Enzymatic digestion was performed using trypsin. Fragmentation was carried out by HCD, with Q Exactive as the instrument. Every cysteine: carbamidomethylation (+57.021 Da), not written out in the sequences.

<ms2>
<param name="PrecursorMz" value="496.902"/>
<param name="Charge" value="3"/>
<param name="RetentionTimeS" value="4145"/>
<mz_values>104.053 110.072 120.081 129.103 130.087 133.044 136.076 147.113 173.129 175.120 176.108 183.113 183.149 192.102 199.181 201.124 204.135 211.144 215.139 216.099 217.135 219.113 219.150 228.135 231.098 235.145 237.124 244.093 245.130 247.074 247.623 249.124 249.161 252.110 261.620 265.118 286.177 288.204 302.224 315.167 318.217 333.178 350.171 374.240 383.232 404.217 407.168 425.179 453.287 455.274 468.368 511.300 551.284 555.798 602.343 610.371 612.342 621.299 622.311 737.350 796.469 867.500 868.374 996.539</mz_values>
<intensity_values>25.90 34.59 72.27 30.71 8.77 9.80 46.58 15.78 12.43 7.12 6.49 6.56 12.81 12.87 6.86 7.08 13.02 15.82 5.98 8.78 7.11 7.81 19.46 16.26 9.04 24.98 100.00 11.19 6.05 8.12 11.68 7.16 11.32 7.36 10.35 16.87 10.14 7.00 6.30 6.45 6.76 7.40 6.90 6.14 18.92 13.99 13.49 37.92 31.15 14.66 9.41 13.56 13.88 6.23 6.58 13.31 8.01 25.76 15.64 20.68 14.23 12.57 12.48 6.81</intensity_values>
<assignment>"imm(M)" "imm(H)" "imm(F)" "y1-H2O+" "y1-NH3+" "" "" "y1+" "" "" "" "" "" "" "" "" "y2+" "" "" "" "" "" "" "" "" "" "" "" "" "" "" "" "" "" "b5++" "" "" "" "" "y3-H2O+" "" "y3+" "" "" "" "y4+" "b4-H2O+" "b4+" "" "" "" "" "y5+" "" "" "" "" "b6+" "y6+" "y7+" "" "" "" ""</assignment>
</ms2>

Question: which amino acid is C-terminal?
Lysine (K)

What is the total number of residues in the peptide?
Length: 14 residues.

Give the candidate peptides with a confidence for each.
HGETPVMDAFAEGK [near certain]

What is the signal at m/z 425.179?
Peak m/z 425.179 -> b4+: the first 4 residues (HGET), charge 1+.